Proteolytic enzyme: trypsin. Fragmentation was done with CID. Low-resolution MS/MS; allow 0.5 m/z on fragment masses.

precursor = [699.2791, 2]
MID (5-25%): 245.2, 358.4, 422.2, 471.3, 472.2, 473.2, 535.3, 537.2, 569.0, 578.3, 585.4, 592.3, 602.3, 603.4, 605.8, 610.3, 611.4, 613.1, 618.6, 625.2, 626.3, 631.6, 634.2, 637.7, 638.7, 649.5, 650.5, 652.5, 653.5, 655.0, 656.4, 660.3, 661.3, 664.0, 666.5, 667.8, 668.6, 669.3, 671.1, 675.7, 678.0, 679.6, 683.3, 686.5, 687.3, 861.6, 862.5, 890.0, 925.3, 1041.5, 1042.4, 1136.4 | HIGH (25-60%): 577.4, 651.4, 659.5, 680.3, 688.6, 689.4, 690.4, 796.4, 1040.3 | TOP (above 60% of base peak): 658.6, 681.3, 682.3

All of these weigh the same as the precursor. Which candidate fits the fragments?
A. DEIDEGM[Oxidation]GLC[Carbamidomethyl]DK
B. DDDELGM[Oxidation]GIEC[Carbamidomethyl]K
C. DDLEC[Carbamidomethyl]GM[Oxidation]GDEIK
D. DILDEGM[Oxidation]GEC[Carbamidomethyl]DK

Answer A: DEIDEGM[Oxidation]GLC[Carbamidomethyl]DK. b and y ion matches: 13 for A, 0 for B, 3 for C and 4 for D.

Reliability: secure, 99%
Peak identities: 245.2: b2 | 358.4: b3 | 422.2: y3 | 535.3: y4 | 577.4: y10^2+ | 592.3: y5 | 602.3: b5 | 796.4: y7 | 925.3: y8 | 1040.3: y9 | 1041.5: y9 13C | 1136.4: b10